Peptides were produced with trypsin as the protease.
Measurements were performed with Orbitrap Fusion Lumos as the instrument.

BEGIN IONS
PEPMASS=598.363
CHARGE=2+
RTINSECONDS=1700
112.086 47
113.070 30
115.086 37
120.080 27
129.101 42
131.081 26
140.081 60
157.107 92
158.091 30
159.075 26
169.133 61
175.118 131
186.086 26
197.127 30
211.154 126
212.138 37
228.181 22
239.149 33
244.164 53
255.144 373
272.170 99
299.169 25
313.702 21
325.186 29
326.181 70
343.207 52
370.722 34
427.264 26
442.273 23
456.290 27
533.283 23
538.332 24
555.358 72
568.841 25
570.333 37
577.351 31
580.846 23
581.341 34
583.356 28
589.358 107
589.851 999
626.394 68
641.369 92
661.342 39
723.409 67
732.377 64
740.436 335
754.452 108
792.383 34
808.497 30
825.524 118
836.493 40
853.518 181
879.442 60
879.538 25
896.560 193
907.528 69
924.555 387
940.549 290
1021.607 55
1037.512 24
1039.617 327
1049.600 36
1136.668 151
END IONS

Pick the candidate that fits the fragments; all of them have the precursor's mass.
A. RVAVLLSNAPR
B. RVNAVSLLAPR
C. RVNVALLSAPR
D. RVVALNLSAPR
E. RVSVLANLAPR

E, RVSVLANLAPR. Ion types: b and y; matched: 9 for A, 12 for B, 9 for C, 9 for D and 19 for E.

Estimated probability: 99%
Labelled peaks: 112.086: Imm-R-NH3 | 157.107: y1-H2O | 158.091: y1-NH3 | 175.118: y1 | 186.086: internal-AN | 228.181: a2 | 239.149: b2-NH3 | 255.144: y2-NH3 | 272.170: y2 | 299.169: internal-LAN | 313.702: b6++ | 326.181: b3-NH3 | 343.207: b3 | 370.722: b7++ | 427.264: b8++ | 442.273: b4 | 456.290: y4 | 538.332: b5-NH3 | 555.358: b5 | 570.333: y5 | 589.358: precursor-H2O++ | 589.851: precursor-NH3++ | 626.394: b6 | 641.369: y6 | 723.409: b7-NH3 | 740.436: b7 | 754.452: y7 | 825.524: a8 | 836.493: b8-NH3 | 853.518: b8 | 896.560: a9 | 907.528: b9-NH3 | 924.555: b9 | 940.549: y9 | 1021.607: b10 | 1039.617: y10